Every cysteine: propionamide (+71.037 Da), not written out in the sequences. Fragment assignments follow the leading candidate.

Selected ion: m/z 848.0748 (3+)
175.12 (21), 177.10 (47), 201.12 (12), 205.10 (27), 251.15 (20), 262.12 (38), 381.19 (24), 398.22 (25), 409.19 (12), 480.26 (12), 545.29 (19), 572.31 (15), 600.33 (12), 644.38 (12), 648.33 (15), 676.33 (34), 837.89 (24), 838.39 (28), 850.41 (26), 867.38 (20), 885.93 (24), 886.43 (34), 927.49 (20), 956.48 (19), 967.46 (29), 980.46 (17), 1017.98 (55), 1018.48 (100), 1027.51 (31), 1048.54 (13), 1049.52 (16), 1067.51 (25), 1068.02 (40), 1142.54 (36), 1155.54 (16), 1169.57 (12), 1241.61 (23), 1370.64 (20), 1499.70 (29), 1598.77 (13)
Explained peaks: y18^2 13C (1018.48); y18^2 (1017.98); a2 (177.10); y19^2 13C (1068.02); b3 (262.12); y10 (1142.54); y16^2 13C (886.43); y9 (1027.51); y13 (1499.70); y17^2 (967.46); b2 (205.10); y15^2 (850.41); y19^2 (1067.51); y16^2 (885.93); y11 (1241.61); y12 (1370.64); y8 (956.48); y14 (1598.77); b4 (409.19); int VT (201.12); y21^2 (1169.57)
Peptide call: GFGFVTYATVEEVDAAM(diox)NARPHK, probability 80%

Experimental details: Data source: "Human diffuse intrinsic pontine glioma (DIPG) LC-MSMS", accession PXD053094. Source organism: Homo sapiens. Recorded for this sample: material: anti-Flag immunoprecipitate from whole-cell lysate; extract: Flag affinity pull-down, SDS-PAGE gel bands. Peptides were generated by digestion with trypsin. How were the spectra acquired? On Q Exactive HF, using HCD.